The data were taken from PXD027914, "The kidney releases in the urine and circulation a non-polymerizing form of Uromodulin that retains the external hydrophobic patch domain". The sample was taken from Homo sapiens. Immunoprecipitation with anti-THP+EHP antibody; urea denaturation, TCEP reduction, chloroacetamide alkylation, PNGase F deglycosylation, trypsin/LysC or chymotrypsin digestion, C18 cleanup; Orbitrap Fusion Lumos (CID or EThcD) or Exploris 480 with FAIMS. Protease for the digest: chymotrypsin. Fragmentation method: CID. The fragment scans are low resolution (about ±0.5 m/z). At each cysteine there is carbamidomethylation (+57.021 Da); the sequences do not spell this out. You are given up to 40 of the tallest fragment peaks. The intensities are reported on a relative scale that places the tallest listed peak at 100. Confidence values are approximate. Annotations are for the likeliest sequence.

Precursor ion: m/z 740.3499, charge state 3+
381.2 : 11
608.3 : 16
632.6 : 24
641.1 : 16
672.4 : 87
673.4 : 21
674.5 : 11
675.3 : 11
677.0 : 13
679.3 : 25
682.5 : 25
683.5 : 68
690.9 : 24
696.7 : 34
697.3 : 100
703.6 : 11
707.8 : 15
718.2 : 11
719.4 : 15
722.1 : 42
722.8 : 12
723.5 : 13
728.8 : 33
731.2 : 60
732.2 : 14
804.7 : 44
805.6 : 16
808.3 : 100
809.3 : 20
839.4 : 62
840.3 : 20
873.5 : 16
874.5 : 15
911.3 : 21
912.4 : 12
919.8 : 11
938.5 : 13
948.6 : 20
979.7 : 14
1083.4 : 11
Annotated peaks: y3 (381.2), y5 (608.3), y6 (679.3), b12^2+ (690.9), y7 (839.4), y7 13C (840.3), b16^2+ (919.8), y8 (938.5), b17-H2O^2+ (979.7)
Assignment: QCVDLHVISNDVCAQVHPQ
Conf.: 90%
Could also be: none
Modified residues: only the fixed ones
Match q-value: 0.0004
Protein match: Prostate-specific antigen (KLK3, P07288)
Stretches of unproven order: Q1-D11, Q15-V16, H17-Q19